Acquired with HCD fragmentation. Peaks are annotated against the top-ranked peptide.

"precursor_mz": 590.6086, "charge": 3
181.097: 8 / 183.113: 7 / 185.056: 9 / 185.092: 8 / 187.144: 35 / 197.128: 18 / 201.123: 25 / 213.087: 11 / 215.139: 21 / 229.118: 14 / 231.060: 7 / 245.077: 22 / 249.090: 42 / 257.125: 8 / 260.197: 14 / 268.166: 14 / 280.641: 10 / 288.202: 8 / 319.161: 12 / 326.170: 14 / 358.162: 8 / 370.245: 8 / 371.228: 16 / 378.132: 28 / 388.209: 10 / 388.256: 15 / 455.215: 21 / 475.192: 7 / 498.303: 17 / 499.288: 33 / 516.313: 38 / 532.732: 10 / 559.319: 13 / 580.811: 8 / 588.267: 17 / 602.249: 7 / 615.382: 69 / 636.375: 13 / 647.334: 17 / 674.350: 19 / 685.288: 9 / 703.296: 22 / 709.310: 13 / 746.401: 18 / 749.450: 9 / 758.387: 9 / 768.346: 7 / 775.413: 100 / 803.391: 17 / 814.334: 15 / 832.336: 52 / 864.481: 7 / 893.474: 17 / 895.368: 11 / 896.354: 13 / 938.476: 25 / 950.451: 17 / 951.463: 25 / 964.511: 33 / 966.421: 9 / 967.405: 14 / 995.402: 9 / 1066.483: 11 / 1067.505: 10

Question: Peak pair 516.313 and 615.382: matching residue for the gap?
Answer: The distance between the peaks is 99.069, which fits the residue mass of valine (V), 99.068.

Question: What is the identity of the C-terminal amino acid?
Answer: K = lysine.

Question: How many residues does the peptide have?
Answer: The peptide is 14 residues long.

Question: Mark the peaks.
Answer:
ion	m/z
y2+ +LK	260.197
y3+ +Q	388.256
y4+ +Q	516.313
y5+ +V	615.382
y6+ +C[+57.0215]	775.413
y6++	388.209
y7+ +Y	938.476
b2+ +M[+15.9949]T	249.090
b3+ +E	378.132
b5+ +PI	588.267
b6+ +D	703.296
b7+ +E	832.336
b8+ +Y	995.402
y3-H2O+	370.245
y3-NH3+	371.228
y4-H2O+	498.303
y4-NH3+	499.288
y6-NH3+	758.387
b2-CH4SO+	185.092
b6-H2O+	685.288
b7-H2O+	814.334
a8+	967.405
internal-ID-CO	201.123
internal-ID	229.118
internal-DE	245.077
internal-QQ	257.125
internal-PID	326.170
internal-IDE	358.162
internal-EPID	455.215

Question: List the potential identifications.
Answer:
1) M[+15.9949]TEPIDEYC[+57.0215]VQQLK | 99%

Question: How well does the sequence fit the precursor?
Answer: That is an error of +1.6 ppm, since the calculated m/z is 590.6077.

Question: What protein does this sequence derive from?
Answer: Heat shock protein HSP 90-beta (HSP90AB1, P08238), residues 513 to 526; the same sequence is also encoded elsewhere (other genes: 1).

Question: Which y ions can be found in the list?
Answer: y2, y3, y4, y5, y6 and y7.

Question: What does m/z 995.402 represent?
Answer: Ion b8+ is the peak at m/z 995.402: the first 8 residues (MTEPIDEY), charge 1+.